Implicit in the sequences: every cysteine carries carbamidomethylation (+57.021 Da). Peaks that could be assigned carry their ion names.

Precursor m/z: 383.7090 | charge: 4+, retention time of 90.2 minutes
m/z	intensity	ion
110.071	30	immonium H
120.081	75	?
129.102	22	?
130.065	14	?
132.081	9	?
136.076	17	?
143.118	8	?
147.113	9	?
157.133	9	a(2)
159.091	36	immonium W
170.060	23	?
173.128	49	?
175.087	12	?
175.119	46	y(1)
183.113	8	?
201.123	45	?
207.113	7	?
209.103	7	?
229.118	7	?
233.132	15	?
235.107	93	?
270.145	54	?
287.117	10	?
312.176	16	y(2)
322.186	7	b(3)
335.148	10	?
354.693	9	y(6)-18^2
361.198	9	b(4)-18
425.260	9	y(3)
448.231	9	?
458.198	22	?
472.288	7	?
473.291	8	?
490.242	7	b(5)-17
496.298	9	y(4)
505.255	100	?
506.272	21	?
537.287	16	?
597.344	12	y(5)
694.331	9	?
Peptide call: AIHGQLWETAIHR
Certainty: 0.99
Other contenders: none
Formula: C69H106N22O18
Calculated monoisotopic mass: 1530.8055 Da
Cleavages seen: 6 of 12
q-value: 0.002
Order not shown by the fragments: A1-H3, G4-E8

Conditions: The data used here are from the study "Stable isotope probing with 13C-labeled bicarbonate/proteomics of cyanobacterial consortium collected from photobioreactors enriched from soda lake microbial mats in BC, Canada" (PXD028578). The origin of the sample is Phormidium sp. OSCR. Conditions of this sample: material: cell pellet; treatment: 13C-bicarbonate (2% 13C); setting: stirred photobioreactor, 16:8 h light:dark. Enzymatic digestion was performed using trypsin. Measured on Q Exactive (HCD).